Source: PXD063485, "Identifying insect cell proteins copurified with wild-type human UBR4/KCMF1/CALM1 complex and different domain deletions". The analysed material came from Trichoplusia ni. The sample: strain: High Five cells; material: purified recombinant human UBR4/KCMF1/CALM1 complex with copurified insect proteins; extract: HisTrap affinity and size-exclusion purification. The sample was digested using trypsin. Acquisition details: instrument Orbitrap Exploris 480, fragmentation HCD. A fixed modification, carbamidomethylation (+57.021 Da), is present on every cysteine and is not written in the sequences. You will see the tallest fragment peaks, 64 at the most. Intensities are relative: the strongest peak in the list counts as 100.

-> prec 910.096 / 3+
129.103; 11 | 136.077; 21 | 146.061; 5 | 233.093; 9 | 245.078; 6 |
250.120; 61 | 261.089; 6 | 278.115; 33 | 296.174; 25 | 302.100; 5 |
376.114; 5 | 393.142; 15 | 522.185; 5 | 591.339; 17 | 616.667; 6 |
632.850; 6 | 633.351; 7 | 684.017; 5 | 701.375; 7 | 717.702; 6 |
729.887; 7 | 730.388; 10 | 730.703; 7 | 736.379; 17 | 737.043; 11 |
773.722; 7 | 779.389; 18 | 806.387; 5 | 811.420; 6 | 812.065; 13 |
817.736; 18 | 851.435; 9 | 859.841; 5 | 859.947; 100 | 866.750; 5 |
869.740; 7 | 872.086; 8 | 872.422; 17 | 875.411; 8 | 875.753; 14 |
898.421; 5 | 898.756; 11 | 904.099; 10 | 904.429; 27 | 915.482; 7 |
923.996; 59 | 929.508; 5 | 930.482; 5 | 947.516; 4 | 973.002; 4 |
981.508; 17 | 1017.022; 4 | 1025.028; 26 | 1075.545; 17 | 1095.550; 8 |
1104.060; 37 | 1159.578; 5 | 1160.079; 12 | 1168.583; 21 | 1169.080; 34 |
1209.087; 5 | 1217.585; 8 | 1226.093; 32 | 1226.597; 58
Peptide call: NYDEGTSDKPYGHAFVAGIDRYPR [near certain]
PTMs: none
Share of listed intensity explained: 83%
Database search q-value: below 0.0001
Protein: 60S ribosomal protein L27 (LOC113502118, A0A7E5WF28)
Residues: 28-51
Taxon: Trichoplusia ni
Stretches of unproven order: A14-V16, A17-D20, R21-R24
Ion assignments:
* 136.08 = imm. Y
* 245.08 = DE internal
* 250.12 = a2
* 261.09 = b2-NH3
* 278.12 = b2
* 296.17 = y4++
* 302.10 = DEG internal
* 376.11 = b3-NH3
* 393.14 = b3
* 522.19 = b4
* 591.34 = y4
* 632.85 = y11++
* 633.35 = y11++ 13C
* 701.38 = y12++
* 729.89 = y13++
* 730.39 = y13++ 13C
* 779.39 = y21+++
* 811.42 = y14++
* 817.74 = y22+++
* 851.44 = y15-NH3++
* 859.95 = y15++
* 872.09 = y23+++
* 872.42 = y23+++ 13C
* 904.10 = precursor-H2O+++
* 904.43 = precursor-NH3+++
* 915.48 = y16-NH3++
* 924.00 = y16++
* 929.51 = y8-H2O
* 930.48 = y8-NH3
* 947.52 = y8
* 973.00 = y17-NH3++
* 981.51 = y17++
* 1025.03 = y18++
* 1075.55 = y19++
* 1095.55 = y20-NH3++
* 1104.06 = y20++
* 1159.58 = y21-H2O++
* 1160.08 = y21-NH3++
* 1168.58 = y21++
* 1169.08 = y21++ 13C
* 1217.59 = y22-NH3++
* 1226.09 = y22++
* 1226.60 = y22++ 13C